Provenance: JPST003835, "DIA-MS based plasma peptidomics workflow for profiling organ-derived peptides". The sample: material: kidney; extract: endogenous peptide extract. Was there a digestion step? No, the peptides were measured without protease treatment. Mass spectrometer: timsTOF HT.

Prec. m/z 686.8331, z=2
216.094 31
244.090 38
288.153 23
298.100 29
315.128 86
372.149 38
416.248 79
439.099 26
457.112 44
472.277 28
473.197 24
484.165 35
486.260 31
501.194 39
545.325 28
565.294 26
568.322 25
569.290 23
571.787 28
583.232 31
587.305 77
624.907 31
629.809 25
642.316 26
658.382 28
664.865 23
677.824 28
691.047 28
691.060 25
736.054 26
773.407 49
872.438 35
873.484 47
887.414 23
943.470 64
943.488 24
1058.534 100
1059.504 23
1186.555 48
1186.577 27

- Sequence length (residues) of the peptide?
  The peptide is 13 residues long.

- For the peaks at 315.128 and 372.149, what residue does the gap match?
  The gap equals 57.021 and corresponds to glycine (G), which has a residue mass of 57.021.

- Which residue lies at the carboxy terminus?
  Alanine, A.

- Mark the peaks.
  - 288.153: y3
- 416.248: y4
- 658.382: y6
- 773.407: y7
- 1058.534: y10
- 565.294: y11^2+
- 629.809: y12^2+
- 244.090: b2
- 315.128: b3
- 372.149: b4
- 501.194: b5
- 1186.555: b11
- 642.316: b12^2+
- 298.100: b3-NH3
- 484.165: b5-NH3
- 583.232: b6-NH3
- 216.094: a2
- 473.197: a5
- 677.824: p-H2O^2+
- 472.277: internal-LEKT

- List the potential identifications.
  NEAGEVDLEKTPA - very strong

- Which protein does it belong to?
  Acyl-coenzyme A amino acid N-acyltransferase 1 (Acnat1, A2AKK5), residues 54 to 66; the same sequence is also encoded elsewhere (other genes: 1).

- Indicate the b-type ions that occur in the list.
  b2, b3, b4, b5, b11 and b12.

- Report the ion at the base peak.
  That's y10 at m/z 1058.534, in other words the last 10 residues (GEVDLEKTPA), charge 1+.

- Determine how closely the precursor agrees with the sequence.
  The calculated m/z is 686.8332, so the error is -0.1 ppm.